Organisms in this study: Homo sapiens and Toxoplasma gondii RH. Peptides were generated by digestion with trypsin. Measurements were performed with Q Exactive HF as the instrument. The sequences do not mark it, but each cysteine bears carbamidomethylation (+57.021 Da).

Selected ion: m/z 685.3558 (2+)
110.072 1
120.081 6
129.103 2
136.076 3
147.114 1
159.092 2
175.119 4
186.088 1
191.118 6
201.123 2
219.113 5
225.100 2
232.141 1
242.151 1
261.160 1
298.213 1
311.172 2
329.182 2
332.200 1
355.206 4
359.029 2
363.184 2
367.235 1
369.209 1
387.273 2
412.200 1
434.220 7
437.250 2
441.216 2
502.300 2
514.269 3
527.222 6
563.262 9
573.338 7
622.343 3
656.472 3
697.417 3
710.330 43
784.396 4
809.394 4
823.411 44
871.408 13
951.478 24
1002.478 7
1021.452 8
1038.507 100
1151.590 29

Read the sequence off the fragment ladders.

Precursor at m/z 685.3558 and 2+, hence neutral mass 1368.697 Da.

y ladder as read from the C-terminus, with water plus a proton (19.018) as the base:
y1 175.119: +156.101 = R
y2 232.141: +57.022 = G
y3 363.184: +131.043 = M
y4 434.220: +71.036 = A
y5 563.262: +129.042 = E
y6 710.330: +147.068 = F
y7 823.411: +113.081 = L/I
y8 951.478: +128.067 = Q
y9 1038.507: +87.029 = S
y10 1151.590: +113.083 = L/I
From: last y ion; to: whole peptide (MH+); difference: 218.11 = maybe A + F; order not shown

Stepping through the b ions from the N-terminus, beginning from a proton (1.007):
b2 219.113: +218.106 = maybe A + F; order not shown
b3 332.200: +113.087 = L/I

So far the sequence reads <gap 218.106>LSQLFEAMGR, with masses in place of the unread parts. Mass does not tell L from I, so L stands for either.

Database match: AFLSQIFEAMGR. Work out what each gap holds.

- AF: calculated 218.106, observed 218.106
The whole peptide comes to 1368.686 Da, against 1368.697 measured.

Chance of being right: 99%
Marked peaks:
| m/z | ion |
|---|---|
| 175.119 | y1+ |
| 232.141 | y2+ |
| 363.184 | y3+ |
| 434.220 | y4+ |
| 563.262 | y5+ |
| 710.330 | y6+ |
| 823.411 | y7+ |
| 951.478 | y8+ |
| 1038.507 | y9+ |
| 1151.590 | y10+ |
| 219.113 | b2+ |
| 332.200 | b3+ |
| 191.118 | a2+ |
| 201.123 | int(LS) |
| 242.151 | int(QI) |
| 261.160 | int(FL) |
| 311.172 | int(LSQ-H2O) |
| 329.182 | int(LSQ) |
| 120.081 | imm F |